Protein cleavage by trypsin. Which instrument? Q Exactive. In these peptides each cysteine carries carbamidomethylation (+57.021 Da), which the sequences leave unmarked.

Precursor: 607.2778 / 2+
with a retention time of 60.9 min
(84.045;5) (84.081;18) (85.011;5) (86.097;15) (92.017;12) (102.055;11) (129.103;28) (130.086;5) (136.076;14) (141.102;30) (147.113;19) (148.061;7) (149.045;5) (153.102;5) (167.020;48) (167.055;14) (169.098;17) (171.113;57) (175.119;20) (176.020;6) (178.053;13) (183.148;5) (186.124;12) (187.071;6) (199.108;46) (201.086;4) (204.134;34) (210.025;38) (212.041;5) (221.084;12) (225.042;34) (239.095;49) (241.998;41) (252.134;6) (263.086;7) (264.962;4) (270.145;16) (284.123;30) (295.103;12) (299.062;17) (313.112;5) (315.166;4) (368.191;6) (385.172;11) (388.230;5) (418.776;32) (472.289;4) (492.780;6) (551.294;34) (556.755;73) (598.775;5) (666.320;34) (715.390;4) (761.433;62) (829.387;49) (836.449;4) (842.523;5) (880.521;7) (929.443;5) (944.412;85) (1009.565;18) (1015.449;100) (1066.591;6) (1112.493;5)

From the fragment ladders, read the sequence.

Precursor m/z 607.2778, charge 2+, neutral mass 1212.541 Da.

y ladder as read from the C-terminus, with water plus a proton (19.018) as the base:
y1 175.119: +156.101 = R
y3 388.230: +213.111 = a gap that may be G + R, or N + V (this step gives no order)
y4 551.294: +163.064 = Y
y5 666.320: +115.026 = D
y6 829.387: +163.067 = Y
y7 944.412: +115.025 = D
y8 1015.449: +71.037 = A
y9 1112.493: +97.044 = P
Intact peptide (MH+) less the final y ion: 101.06 = T

Here is the b series, read from the N-terminus and starting from a proton (1.007):
b2 199.108: +198.101 = a gap that may be P + T (this step gives no order)
b3 270.145: +71.037 = A
b4 385.172: +115.027 = D

That gives TPADYDY[213.111]R; these steps do not settle the rest.

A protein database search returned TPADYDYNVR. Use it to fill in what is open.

- NV: calculated 213.111, observed 213.111
Total: 1212.541 Da calculated, 1212.541 Da from the precursor.

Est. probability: 99%
Explained peaks: y1 175.119, y3 388.230, y4 551.294, y5 666.320, y6 829.387, y7 944.412, y8 1015.449, y9 1112.493, y9++ 556.755, b2 199.108, b3 270.145, b4 385.172, b3-H2O 252.134, a2 171.113, int. PA-CO 141.102, int. PA 169.098, int. AD 187.071, int. PAD 284.123, Y immonium 136.076